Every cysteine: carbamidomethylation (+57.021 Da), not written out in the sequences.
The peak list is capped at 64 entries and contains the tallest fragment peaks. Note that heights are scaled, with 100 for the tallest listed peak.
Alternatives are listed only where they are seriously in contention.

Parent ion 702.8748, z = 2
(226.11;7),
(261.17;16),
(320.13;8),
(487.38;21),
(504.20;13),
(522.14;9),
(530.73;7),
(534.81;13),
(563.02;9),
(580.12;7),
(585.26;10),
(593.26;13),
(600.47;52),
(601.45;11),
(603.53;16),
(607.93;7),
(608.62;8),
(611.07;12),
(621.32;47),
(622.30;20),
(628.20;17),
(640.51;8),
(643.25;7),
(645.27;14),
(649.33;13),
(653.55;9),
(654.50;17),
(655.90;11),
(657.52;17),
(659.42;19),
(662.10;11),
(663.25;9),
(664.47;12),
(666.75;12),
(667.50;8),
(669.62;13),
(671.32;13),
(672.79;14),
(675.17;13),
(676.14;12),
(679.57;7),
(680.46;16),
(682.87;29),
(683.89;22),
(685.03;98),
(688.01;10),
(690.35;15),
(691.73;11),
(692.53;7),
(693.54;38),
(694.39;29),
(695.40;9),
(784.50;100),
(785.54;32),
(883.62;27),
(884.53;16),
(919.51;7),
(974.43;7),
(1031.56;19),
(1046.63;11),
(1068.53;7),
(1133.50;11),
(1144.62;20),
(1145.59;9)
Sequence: SPSSM[+31.9898]VPSILINK (prob. 90%)
Modifications: dioxidation on M5; Elemental formula: C60H105N15O21S; Theoretical neutral mass: 1403.7330 Da; Cleavages seen: 9 of 12; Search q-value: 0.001; Precursor neutral mass: 1403.735 Da; Residues whose order the peaks leave open: P7-S8, N12-K13
Ion assignments:
261.17: y2
487.38: y4
504.20: b5-H2O
522.14: b5
593.26: a6
600.47: y5
601.45: y5 isotope
611.07: y11^2+
621.32: b6
622.30: b6 isotope
659.42: y12^2+
690.35: a7
693.54: p-H2O^2+
784.50: y7
785.54: y7 isotope
883.62: y8
884.53: y8 isotope
1031.56: b10
1046.63: y9
1144.62: b11
1145.59: b11 isotope

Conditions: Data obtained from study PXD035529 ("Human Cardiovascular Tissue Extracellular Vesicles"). The sample: organism: Homo sapiens; material: aortic valve tissue extracellular vesicles. Enzyme: trypsin. The mass spectrometer used was Orbitrap Fusion Lumos, with CID as the fragmentation method. Fragments were measured at unit resolution, so match them within 0.5 m/z.